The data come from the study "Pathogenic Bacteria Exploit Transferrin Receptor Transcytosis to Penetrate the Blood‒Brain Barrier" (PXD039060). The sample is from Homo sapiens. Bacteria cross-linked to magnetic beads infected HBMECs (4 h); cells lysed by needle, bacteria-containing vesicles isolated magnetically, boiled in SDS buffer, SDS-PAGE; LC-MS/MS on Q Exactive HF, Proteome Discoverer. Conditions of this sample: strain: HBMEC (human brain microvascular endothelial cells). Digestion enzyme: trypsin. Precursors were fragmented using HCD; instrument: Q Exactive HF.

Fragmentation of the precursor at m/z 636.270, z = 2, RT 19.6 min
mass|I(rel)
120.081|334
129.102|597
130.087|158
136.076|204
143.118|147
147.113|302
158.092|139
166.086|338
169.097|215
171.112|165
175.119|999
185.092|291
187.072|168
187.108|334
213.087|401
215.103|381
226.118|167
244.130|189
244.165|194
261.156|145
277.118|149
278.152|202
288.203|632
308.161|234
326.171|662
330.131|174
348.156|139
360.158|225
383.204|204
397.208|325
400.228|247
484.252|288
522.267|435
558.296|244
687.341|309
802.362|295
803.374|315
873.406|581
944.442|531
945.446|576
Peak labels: 166.086 (y1); 215.103 (b2); 330.131 (b3); 277.118 (y2-H2O); 187.108 (a2); 120.081 (immonium F)
Potential peptides:
1. VDDSSEDKTEF (confidence 55%)
2. anything else (confidence 45%)